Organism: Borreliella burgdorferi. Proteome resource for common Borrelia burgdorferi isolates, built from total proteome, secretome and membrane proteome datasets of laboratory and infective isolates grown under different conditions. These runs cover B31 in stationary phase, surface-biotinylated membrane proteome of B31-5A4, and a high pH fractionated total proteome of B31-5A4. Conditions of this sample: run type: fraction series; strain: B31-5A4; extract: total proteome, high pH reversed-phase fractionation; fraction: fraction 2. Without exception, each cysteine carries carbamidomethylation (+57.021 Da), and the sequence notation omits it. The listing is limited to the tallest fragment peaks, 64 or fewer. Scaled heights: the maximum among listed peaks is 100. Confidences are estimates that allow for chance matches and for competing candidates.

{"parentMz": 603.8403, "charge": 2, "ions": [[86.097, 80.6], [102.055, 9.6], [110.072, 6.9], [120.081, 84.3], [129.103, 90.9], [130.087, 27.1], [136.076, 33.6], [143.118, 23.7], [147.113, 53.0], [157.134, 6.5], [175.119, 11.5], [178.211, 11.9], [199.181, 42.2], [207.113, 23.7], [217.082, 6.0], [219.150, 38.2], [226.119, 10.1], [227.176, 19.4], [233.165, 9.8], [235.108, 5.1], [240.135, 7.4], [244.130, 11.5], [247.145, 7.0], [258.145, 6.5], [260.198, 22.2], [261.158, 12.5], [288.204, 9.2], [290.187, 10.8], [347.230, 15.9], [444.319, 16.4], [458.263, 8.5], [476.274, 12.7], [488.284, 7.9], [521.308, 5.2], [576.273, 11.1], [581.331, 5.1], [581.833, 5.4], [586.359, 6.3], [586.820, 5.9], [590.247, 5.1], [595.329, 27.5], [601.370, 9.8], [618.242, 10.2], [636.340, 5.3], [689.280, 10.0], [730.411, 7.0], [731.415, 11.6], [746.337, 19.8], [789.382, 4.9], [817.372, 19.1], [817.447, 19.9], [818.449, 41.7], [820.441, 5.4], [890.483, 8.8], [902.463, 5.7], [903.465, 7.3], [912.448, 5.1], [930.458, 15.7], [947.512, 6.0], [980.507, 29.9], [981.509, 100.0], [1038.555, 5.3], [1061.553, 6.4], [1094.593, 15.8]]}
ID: no peptide assigned